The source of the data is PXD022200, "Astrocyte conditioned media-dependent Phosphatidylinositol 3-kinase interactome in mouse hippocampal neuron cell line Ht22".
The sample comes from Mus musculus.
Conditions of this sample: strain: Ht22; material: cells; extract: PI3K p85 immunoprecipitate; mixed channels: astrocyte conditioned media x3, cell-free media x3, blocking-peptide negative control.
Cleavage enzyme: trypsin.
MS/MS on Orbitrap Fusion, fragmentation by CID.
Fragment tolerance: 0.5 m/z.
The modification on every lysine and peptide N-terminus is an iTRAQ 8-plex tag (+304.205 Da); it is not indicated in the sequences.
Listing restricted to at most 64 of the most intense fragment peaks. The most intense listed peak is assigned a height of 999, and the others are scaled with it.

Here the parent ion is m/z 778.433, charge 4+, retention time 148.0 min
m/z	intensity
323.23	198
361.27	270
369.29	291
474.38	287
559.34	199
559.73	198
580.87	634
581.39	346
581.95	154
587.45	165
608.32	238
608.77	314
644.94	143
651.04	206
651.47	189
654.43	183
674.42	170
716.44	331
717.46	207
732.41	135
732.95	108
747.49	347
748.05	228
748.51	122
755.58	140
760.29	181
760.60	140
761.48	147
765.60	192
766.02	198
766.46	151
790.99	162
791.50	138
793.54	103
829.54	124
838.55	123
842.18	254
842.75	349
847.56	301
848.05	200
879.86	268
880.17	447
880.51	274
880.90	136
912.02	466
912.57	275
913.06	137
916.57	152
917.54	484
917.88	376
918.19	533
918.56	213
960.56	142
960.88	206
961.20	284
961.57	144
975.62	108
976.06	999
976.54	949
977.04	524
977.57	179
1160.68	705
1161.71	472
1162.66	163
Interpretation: KPSSVSLWSLEQPFSIELIEGR - 99%
Modifications: only the fixed ones | Elemental formula: C128[13C]14H228N34[15N]2O41 | Explained intensity: 36% | Backbone bonds with an ion: 13 of 21 | Measured neutral mass: 3109.703 Da | Order not shown by the fragments: P2-L7, P13-F14, E20-R22
Assigned peaks: 361.27 is y3, 369.29 is b1++, 474.38 is y4, 580.87 is y10++, 587.45 is y5, 644.94 is y11++, 654.43 is b7++, 716.44 is y6, 747.49 is b8++, 766.02 is y13++, 790.99 is b9++, 829.54 is y7, 847.56 is b10++, 912.02 is b11++, 916.57 is y8, 976.06 is b12++, 1160.68 is y10, 1161.71 is y10 isotope